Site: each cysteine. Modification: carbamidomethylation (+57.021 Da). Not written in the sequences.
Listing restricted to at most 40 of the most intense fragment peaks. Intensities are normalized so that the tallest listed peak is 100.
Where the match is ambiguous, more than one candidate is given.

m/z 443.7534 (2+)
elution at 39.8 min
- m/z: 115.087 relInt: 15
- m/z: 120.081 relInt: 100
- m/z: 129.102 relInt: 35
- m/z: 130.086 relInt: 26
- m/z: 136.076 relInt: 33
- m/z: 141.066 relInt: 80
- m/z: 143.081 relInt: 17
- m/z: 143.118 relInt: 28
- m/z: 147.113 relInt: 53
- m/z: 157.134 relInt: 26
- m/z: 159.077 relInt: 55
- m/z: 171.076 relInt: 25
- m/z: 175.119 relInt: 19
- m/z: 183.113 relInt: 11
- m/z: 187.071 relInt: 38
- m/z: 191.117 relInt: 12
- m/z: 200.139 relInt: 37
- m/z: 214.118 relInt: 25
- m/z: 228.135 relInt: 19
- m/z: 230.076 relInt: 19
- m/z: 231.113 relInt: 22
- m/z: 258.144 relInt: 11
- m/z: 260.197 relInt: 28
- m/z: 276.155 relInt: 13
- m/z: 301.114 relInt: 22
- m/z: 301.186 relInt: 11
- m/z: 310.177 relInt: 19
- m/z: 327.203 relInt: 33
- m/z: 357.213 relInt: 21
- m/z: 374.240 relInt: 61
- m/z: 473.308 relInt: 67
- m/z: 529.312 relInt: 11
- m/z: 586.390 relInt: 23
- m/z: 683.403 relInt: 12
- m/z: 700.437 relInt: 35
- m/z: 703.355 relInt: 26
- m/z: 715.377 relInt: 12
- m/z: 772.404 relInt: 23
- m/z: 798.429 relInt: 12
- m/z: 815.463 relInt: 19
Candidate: ADNLVNLK (confident)
PTMs: none
Theoretical neutral mass: 885.4920 Da
Precursor mass error: +0.3 ppm
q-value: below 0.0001
Protein match: Integrin alpha-2 (ITGA2, P17301)
Protein's organism: Homo sapiens
Measured neutral mass: 885.492 Da
Assignments:
- m/z: 115.087 relInt: 15 id: none
- m/z: 120.081 relInt: 100 id: none
- m/z: 129.102 relInt: 35 id: y1-18
- m/z: 130.086 relInt: 26 id: y1-17
- m/z: 136.076 relInt: 33 id: none
- m/z: 141.066 relInt: 80 id: none
- m/z: 143.081 relInt: 17 id: none
- m/z: 143.118 relInt: 28 id: none
- m/z: 147.113 relInt: 53 id: y1
- m/z: 157.134 relInt: 26 id: none
- m/z: 159.077 relInt: 55 id: a2
- m/z: 171.076 relInt: 25 id: none
- m/z: 175.119 relInt: 19 id: none
- m/z: 183.113 relInt: 11 id: none
- m/z: 187.071 relInt: 38 id: b2
- m/z: 191.117 relInt: 12 id: none
- m/z: 200.139 relInt: 37 id: internal NL-28
- m/z: 214.118 relInt: 25 id: internal VN
- m/z: 228.135 relInt: 19 id: internal NL
- m/z: 230.076 relInt: 19 id: internal DN
- m/z: 231.113 relInt: 22 id: none
- m/z: 258.144 relInt: 11 id: none
- m/z: 260.197 relInt: 28 id: y2
- m/z: 276.155 relInt: 13 id: none
- m/z: 301.114 relInt: 22 id: b3
- m/z: 301.186 relInt: 11 id: none
- m/z: 310.177 relInt: 19 id: none
- m/z: 327.203 relInt: 33 id: internal NLV
- m/z: 357.213 relInt: 21 id: y3-17
- m/z: 374.240 relInt: 61 id: y3
- m/z: 473.308 relInt: 67 id: y4
- m/z: 529.312 relInt: 11 id: none
- m/z: 586.390 relInt: 23 id: y5
- m/z: 683.403 relInt: 12 id: y6-17
- m/z: 700.437 relInt: 35 id: y6
- m/z: 703.355 relInt: 26 id: none
- m/z: 715.377 relInt: 12 id: none
- m/z: 772.404 relInt: 23 id: none
- m/z: 798.429 relInt: 12 id: y7-17
- m/z: 815.463 relInt: 19 id: y7

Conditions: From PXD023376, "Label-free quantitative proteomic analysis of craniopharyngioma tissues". The sample analysed here came from Homo sapiens. Protein digestion was performed with trypsin. Which instrument and fragmentation? Q Exactive Plus and HCD.